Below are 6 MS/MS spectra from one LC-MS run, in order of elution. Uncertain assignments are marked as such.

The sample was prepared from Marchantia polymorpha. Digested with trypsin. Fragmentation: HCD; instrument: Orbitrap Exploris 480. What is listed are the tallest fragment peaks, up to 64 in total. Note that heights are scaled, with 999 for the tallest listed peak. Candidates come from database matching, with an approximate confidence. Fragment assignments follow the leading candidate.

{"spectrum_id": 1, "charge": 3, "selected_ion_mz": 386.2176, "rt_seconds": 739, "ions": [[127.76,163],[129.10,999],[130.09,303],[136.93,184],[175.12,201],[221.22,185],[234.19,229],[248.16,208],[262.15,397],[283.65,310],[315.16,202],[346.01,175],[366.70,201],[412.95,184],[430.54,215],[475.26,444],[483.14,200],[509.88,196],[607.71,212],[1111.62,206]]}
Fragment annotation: 129.10 b2(2+), 175.12 y1, 262.15 y2, 283.65 b5-17(2+), 475.26 y4
Leading candidate: KKNPDVNVSR - 0.85
Bond coverage: 4 of 9; Neutral mass: 1155.631 Da

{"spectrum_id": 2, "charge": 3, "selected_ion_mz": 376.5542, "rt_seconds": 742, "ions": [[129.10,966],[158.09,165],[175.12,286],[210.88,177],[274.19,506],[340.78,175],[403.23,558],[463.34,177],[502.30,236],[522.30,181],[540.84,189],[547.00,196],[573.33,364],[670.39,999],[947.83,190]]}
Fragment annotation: 158.09 y1-17, 175.12 y1, 274.19 y2, 403.23 y3, 502.30 y4, 573.33 y5, 670.39 y6
Leading candidate: SNKKPAVEVR - 0.98
Bond coverage: 6 of 9; From protein: RRM domain-containing protein (AXG93_3825s1190, A0A176W8B6); Residues: 163-172; Neutral mass: 1126.641 Da

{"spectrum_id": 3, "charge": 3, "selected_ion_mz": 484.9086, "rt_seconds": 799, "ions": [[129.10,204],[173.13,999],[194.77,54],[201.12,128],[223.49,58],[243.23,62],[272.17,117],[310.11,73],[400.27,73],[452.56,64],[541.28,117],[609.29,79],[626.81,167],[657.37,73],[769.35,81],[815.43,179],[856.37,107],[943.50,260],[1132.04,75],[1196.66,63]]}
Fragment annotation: no assignments
Leading candidate: unknown
Neutral mass: 1451.704 Da

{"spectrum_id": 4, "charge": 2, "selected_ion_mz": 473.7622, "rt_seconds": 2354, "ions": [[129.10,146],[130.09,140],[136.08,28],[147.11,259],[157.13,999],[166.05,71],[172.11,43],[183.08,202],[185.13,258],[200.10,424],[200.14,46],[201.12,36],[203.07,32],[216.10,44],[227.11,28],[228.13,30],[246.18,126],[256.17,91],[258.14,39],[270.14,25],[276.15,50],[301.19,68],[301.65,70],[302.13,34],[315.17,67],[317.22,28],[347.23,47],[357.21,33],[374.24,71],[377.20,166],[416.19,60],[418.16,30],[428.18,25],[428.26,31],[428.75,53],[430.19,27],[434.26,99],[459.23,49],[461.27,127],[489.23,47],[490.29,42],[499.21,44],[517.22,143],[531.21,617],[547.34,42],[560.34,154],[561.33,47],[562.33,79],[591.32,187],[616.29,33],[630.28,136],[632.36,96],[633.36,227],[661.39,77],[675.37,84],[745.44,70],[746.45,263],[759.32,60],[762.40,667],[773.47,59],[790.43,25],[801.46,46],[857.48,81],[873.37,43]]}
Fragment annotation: 129.10 y1-18, 130.09 y1-17, 147.11 y1, 157.13 a2, 185.13 b2, 216.10 SGA internal, 228.13 GAV internal, 246.18 y2, 302.13 SDV internal, 315.17 VSGA internal, 317.22 y3, 357.21 y4-17, 374.24 y4, 461.27 y5, 560.34 y6, 675.37 y7, 762.40 y8
Leading candidate: AISDVSGAVK - 0.99
Bond coverage: 8 of 9; From protein: Glutamate dehydrogenase (AXG93_4080s1010, A0A176VW80); Residues: 234-243; Neutral mass: 945.510 Da
Further peaks fit a co-eluting peptide: SRGDDVENLSTVK/3 at m/z 473.91, with 347.23 y3, 416.19 b4, 434.26 y4, 531.21 b5, 547.34 y5, 630.28 b6, 661.39 y6, 759.32 b7, 790.43 y7, 873.37 b8

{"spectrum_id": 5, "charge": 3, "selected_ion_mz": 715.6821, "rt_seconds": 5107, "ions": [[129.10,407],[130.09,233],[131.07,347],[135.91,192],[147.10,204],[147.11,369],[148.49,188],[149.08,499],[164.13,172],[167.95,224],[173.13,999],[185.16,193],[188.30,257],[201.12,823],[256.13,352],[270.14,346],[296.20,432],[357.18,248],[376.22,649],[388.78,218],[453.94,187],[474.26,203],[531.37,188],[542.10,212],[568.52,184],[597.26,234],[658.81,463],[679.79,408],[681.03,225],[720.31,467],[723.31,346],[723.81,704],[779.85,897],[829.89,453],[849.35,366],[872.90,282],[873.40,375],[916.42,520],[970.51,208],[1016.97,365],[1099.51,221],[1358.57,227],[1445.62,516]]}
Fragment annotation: 129.10 y1-18, 130.09 y1-17, 147.11 y1, 173.13 a2, 201.12 b2, 296.20 b3-18, 357.18 LEGG internal, 376.22 y4, 679.79 y14(2+), 720.31 y8, 723.31 y15(2+), 779.85 y16(2+), 849.35 y9, 872.90 y18(2+), 873.40 y18(2+) isotope, 916.42 y19(2+), 1099.51 y11, 1358.57 y14, 1445.62 y15
Leading candidate: ISLSSVLSGSDHLEGGDDTGAK - 0.99
Bond coverage: 11 of 21; From protein: ABC transporter domain-containing protein (AXG93_2121s1060, A0A176WCN8); Residues: 850-871; Neutral mass: 2144.024 Da

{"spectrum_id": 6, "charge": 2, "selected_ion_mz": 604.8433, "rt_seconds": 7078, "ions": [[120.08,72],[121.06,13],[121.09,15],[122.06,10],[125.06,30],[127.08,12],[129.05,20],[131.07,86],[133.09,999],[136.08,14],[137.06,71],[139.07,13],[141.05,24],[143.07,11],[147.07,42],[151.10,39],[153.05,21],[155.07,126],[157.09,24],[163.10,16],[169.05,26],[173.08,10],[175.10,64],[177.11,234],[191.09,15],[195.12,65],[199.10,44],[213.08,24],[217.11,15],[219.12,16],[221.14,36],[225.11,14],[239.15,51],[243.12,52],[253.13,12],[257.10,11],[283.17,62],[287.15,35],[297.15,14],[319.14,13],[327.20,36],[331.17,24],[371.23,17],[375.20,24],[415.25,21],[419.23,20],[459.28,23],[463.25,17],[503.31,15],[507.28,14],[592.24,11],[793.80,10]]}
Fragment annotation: no assignments
Leading candidate: not identified
Neutral mass: 1207.672 Da